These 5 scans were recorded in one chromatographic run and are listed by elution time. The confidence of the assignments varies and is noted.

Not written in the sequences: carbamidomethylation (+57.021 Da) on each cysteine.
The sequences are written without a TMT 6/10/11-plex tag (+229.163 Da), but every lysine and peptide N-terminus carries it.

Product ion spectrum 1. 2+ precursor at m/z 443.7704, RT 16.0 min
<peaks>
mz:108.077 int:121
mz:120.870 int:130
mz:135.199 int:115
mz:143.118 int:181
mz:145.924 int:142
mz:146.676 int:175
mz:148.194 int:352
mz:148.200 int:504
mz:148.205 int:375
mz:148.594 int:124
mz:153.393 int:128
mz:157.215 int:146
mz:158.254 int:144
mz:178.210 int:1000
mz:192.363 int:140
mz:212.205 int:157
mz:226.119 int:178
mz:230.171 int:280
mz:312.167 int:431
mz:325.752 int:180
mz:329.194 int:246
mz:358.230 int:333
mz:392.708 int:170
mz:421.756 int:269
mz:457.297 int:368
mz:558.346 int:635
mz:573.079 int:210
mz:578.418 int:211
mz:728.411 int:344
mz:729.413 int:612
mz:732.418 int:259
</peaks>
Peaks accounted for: no ion series assigned
Best match: unidentified

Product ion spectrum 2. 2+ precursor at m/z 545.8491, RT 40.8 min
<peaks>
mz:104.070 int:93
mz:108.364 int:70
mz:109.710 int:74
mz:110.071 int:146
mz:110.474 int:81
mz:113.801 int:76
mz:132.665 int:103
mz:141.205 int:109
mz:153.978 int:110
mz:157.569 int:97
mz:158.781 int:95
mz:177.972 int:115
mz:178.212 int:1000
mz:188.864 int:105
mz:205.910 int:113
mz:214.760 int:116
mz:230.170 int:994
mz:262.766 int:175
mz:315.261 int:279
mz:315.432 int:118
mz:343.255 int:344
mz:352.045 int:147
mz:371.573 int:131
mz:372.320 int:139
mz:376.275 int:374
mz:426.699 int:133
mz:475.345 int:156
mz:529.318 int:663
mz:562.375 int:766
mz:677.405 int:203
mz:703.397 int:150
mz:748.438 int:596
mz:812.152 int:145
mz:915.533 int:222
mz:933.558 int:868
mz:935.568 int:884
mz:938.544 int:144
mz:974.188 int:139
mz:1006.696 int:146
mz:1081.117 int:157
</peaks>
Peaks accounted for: no ion series assigned
Best match: not identified

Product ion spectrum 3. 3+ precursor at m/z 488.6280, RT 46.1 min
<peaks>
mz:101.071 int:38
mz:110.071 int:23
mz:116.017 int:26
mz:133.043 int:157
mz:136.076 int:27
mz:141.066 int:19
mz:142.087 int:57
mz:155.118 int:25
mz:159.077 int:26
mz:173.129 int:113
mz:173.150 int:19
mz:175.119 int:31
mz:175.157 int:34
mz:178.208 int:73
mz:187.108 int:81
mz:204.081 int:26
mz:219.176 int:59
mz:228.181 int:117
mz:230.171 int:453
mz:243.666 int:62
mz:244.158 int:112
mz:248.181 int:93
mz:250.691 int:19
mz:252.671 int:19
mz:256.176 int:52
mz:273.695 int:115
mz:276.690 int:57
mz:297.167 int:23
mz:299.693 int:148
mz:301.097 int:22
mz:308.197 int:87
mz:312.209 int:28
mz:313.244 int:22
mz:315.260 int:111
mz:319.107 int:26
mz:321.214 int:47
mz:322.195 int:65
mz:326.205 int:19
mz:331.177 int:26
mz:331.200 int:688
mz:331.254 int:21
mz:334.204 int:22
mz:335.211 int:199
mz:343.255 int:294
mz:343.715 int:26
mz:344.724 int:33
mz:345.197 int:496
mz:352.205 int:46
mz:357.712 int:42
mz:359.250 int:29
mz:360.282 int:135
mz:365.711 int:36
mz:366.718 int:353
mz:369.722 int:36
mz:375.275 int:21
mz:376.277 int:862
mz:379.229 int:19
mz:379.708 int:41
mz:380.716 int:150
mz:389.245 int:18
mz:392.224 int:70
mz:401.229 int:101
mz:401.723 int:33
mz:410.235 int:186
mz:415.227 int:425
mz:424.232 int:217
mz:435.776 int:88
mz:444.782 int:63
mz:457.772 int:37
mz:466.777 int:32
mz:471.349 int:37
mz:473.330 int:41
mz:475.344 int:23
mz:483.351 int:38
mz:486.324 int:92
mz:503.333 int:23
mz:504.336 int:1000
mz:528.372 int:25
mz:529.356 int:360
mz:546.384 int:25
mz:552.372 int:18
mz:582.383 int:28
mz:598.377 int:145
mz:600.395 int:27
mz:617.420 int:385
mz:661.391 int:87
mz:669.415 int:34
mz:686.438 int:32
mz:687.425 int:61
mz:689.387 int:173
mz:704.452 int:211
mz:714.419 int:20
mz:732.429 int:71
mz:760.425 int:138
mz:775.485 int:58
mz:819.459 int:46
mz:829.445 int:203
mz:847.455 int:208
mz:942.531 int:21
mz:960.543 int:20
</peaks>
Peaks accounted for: 376.28 [y1] | 504.34 [y2] | 252.67 [y2^2] | 617.42 [y3] | 775.49 [y5] | 343.26 [b1] | 529.36 [b3] | 689.39 [b4] | 847.46 [b6] | 960.54 [b7] | 359.25 [y1-NH3] | 486.32 [y2-H2O] | 244.16 [y2-NH3^2] | 600.40 [y3-NH3] | 829.45 [b6-H2O] | 942.53 [b7-H2O] | 315.26 [a1] | 661.39 [a4] | 819.46 [a6] | 301.10 [internal-CTG-H2O] | 319.11 [internal-CTG] | 101.07 [Imm-Q] | 133.04 [Imm-C(cam)] | 230.17 [cleaved tag]
Best match: LVSCTGLQK
Est. probability: 0.35
Alternative assignments: another sequence or form 0.65

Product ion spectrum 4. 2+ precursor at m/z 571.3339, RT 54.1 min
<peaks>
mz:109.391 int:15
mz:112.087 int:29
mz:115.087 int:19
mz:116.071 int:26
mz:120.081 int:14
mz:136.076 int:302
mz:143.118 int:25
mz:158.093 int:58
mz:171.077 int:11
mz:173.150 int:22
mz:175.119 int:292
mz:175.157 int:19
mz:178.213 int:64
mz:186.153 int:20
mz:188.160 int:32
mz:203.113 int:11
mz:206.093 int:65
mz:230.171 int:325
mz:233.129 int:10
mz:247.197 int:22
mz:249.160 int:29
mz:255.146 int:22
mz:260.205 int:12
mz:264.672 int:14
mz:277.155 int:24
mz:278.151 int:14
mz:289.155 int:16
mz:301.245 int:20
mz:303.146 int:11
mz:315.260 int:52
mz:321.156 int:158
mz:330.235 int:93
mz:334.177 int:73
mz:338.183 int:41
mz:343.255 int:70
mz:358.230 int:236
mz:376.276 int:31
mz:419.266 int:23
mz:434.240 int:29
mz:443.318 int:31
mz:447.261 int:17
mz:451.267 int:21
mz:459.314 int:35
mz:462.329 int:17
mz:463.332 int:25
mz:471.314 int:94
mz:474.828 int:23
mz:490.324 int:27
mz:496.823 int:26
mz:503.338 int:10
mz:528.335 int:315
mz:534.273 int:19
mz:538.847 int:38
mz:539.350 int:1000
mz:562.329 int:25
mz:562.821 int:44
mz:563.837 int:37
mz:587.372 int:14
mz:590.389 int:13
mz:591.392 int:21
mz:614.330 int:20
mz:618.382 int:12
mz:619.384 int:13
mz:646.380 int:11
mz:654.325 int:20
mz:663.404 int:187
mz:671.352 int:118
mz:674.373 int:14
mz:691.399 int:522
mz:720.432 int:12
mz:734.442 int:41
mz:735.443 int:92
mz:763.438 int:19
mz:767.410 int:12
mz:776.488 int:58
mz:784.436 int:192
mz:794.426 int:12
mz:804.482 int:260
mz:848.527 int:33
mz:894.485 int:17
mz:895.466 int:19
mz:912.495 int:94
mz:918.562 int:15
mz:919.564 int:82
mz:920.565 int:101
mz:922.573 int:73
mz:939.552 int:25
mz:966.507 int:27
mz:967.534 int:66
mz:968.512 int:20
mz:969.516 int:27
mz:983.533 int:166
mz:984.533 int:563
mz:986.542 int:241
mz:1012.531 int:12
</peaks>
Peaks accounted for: 175.12 [y1] | 338.18 [y2] | 451.27 [y3] | 614.33 [y4] | 671.35 [y5] | 784.44 [y6] | 358.23 [b1] | 471.31 [b2] | 528.34 [b3] | 691.40 [b4] | 804.48 [b5] | 158.09 [y1-NH3] | 321.16 [y2-NH3] | 434.24 [y3-NH3] | 654.33 [y5-NH3] | 767.41 [y6-NH3] | 674.37 [b4-NH3] | 330.24 [a1] | 443.32 [a2] | 663.40 [a4] | 776.49 [a5] | 562.33 [parent-H2O^2] | 562.82 [parent-NH3^2] | 249.16 [internal-YI-CO] | 277.16 [internal-YI] | 334.18 [internal-IGY] | 447.26 [internal-IGYI] | 112.09 [Imm-R-NH3] | 136.08 [Imm-Y] | 230.17 [cleaved tag]
Best match: QIGYIYR
Est. probability: 0.90
Alternative assignments: none
Mass error: +3.3 ppm
Explained intensity: 49%
From protein: Histidine-rich glycoprotein (HRG, A0ABI7ZG80)

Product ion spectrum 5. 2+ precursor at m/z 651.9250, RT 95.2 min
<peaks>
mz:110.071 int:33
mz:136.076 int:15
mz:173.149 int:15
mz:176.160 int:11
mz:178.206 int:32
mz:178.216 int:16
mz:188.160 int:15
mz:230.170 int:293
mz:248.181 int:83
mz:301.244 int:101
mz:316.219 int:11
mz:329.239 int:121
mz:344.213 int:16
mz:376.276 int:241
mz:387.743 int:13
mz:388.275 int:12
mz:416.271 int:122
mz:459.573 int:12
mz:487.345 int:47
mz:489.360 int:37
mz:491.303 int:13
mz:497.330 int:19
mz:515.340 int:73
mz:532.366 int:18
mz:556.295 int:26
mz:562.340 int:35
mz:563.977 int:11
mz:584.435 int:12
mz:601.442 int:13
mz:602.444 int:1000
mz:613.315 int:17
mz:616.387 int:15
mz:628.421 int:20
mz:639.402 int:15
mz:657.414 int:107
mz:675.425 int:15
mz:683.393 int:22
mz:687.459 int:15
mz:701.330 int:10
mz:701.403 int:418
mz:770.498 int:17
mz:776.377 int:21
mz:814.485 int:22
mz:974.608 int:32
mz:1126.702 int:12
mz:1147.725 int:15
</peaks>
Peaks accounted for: 376.28 [y1] | 489.36 [y2] | 602.44 [y3] | 974.61 [y7] | 329.24 [b1] | 416.27 [b2] | 701.40 [b5] | 814.49 [b6] | 584.44 [y3-H2O] | 683.39 [b5-H2O] | 301.24 [a1] | 388.28 [a2] | 230.17 [cleaved tag]
Best match: VSDVALLK
Est. probability: 0.30
Alternative assignments: VSVDALLK 0.25; another sequence or form 0.45
The order of two neighbouring residues is in doubt.

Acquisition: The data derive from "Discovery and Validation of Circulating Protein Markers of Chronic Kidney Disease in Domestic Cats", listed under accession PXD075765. Material from Felis catus was analysed. The study sought serum protein biomarkers for early detection of chronic kidney disease in domestic cats. Serum from cats with chronic kidney disease and healthy control cats was profiled by shotgun proteomics in two independent cohorts. The peptides come from proteins digested with trypsin. Recorded on Orbitrap Fusion Lumos.